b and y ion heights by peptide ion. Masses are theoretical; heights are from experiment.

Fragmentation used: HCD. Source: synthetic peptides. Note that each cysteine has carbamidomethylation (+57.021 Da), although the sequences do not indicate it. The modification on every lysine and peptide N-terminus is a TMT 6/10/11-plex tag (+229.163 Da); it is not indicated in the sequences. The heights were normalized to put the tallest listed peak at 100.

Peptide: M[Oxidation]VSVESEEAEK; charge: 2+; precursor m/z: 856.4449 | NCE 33
376.276 100 y1
377.206 39 b1
476.274 21 b2
505.318 36 y2
563.306 16 b3
576.355 52 y3
662.374 9 b4
705.398 33 y4
791.417 14 b5
834.441 21 y5
921.473 59 y6
1050.515 38 y7
1149.584 21 y8
1236.616 39 y9
1335.684 21 y10

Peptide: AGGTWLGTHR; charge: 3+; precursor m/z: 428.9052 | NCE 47
156.593 6 y2++
175.119 100 y1
235.627 2 y4++
301.207 36 b1
312.178 16 y2
358.229 39 b2
413.226 8 y3
415.250 84 b3
470.247 58 y4
516.298 69 b4
583.331 16 y5
702.377 3 b5

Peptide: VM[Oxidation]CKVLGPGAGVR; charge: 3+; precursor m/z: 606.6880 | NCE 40
175.119 100 y1
274.187 4 y2
278.664 2 y6++
329.239 51 b1
331.209 7 y3
402.246 6 y4
459.267 7 y5
476.274 3 b2
497.285 12 b4++
546.819 10 b5++
556.320 30 y6
591.880 34 y10++
603.361 10 b6++
613.342 64 y7
631.872 12 b7++
671.895 17 y11++
708.909 7 b9++
726.426 48 y8
744.428 5 b10++
772.938 6 b11++
822.472 3 b12++
825.494 26 y9
1342.783 2 y11

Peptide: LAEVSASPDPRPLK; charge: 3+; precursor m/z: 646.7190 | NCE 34
343.254 2 b1
376.276 1 y1
414.291 1 b2
420.287 100 y5++
543.334 3 b3
586.413 6 y3
642.402 2 b4
729.434 1 b5
800.472 1 b6
887.504 2 b7
1099.583 10 b9

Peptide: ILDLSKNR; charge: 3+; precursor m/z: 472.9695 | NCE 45
175.119 55 y1
289.162 8 y2
323.714 1 y3++
343.254 58 b1
367.230 4 y4++
423.772 33 y5++
456.338 28 b2
481.285 3 y6++
537.827 7 y7++
564.873 2 b6++
571.365 100 b3
646.420 2 y3
684.449 10 b4
733.452 5 y4
771.481 7 b5
846.536 7 y5
961.563 6 y6
1074.647 7 y7

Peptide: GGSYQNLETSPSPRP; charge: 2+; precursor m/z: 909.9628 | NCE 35
116.071 6 y1
287.192 31 b1
344.213 14 b2
369.224 39 y3
431.245 45 b3
456.257 8 y4
553.309 55 y5
594.308 45 b4
640.341 41 y6
722.367 59 b5
741.389 100 y7
836.410 89 b6
852.431 73 b14++
870.432 33 y8
949.494 47 b7
983.516 22 y9
1078.537 89 b8
1097.559 41 y10
1179.584 45 b9
1225.617 28 y11
1266.616 50 b10
1388.680 19 y12
1450.701 20 b12
1532.734 11 y14

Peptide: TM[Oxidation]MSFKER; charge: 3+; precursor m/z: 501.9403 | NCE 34
175.119 100 y1
304.162 3 y2
331.218 17 b1
404.748 13 y4++
448.264 10 y5++
478.253 21 b2
513.784 13 y6++
587.302 6 y7++
600.830 15 b6++
609.294 6 b3
665.351 41 b7++
696.326 6 b4

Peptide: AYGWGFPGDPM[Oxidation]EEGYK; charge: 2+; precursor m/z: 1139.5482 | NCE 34
301.207 49 b1
376.276 47 y1
464.271 38 b2
521.292 46 b3
539.339 11 y2
596.361 51 y3
684.321 14 y10++
707.371 41 b4
725.403 20 y4
764.393 65 b5
854.446 11 y5
879.406 3 y13++
911.461 99 b6
1008.514 3 b7
1065.536 5 b8
1098.534 59 y7
1180.562 100 b9
1367.635 15 y10

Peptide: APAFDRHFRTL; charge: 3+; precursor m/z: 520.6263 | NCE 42
132.102 10 y1
233.150 13 y2
301.207 100 b1
337.193 14 y5++
389.251 11 y3
398.260 9 b2
415.243 44 y6++
444.250 37 b6++
469.297 79 b3
472.757 3 y7++
512.780 25 b7++
536.319 34 y4
546.291 6 y8++
581.809 2 y9++
586.314 19 b8++
616.366 16 b4
630.336 23 y10++
673.378 41 y5
731.393 39 b5
829.479 2 y6
887.494 3 b6

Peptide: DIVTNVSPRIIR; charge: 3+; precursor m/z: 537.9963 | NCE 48
175.119 63 y1
288.203 7 y2
327.724 5 y5++
345.197 92 b1
401.287 15 y3
458.281 100 b2
528.320 4 y9++
557.350 47 b3
577.854 2 y10++
606.351 4 b9++
634.396 2 y11++
654.441 3 y5
658.397 20 b4
741.473 3 y6
772.440 15 b5
954.584 2 y8
1055.632 3 y9

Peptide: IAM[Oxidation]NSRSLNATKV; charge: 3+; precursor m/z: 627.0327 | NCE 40
118.086 2 y1
343.254 100 b1
414.291 61 b2
459.755 7 b6++
475.344 61 y2
559.348 25 y8++
561.327 14 b3
576.392 66 y3
602.864 16 y9++
616.835 5 b9++
647.429 59 y4
652.353 7 b10++
659.886 41 y10++
675.370 9 b4
761.472 59 y5
768.922 7 y12++
874.556 20 y6
961.588 25 y7